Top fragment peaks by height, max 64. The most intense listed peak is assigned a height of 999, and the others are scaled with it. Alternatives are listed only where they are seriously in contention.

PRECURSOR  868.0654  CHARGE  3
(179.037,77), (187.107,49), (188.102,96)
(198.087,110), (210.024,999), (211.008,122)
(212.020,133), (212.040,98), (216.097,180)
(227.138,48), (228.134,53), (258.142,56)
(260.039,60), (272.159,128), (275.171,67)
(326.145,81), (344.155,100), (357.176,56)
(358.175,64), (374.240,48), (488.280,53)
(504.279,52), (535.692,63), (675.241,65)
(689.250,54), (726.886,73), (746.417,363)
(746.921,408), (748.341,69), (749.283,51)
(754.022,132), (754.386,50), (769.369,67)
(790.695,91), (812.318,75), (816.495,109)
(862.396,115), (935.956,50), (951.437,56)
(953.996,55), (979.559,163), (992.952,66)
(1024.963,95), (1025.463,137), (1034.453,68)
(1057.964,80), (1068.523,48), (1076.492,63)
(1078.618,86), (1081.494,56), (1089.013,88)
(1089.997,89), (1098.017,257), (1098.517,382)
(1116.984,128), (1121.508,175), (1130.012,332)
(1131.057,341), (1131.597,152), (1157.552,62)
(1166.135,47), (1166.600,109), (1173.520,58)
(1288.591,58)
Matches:
1. NTQPIM[Oxidation]DTDGSYFVYSKLNVQK with a calcium ion in place of two protons (+37.947 Da) (unlocalised) | fairly confident, 90%
Observed mass: 2601.174 Da
Explained peaks: y2 at 275.171 | y3 at 374.240 | y4 at 488.280 | y7 at 816.495 | y8 at 979.559 | y9 at 1078.618 | y16++ at 951.437 | y17++ at 1024.963 | y18++ at 1081.494 | y19++ at 1130.012 | b2 at 216.097 | b3 at 344.155 | b18++ at 1057.964 | y2-NH3 at 258.142 | y17-CH4SO++ at 992.952 | y19-CH4SO++ at 1098.017 | y19-NH3++ at 1121.508 | b2-H2O at 198.087 | b3-H2O at 326.145 | a2 at 188.102 | precursor-NH3+++ at 862.396 | y17++ 13C at 1025.463 | y19-CH4SO++ 13C at 1098.517

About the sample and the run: The study's record names Homo sapiens and Mus musculus. The protease used was trypsin. Mass spectrometer: Q Exactive.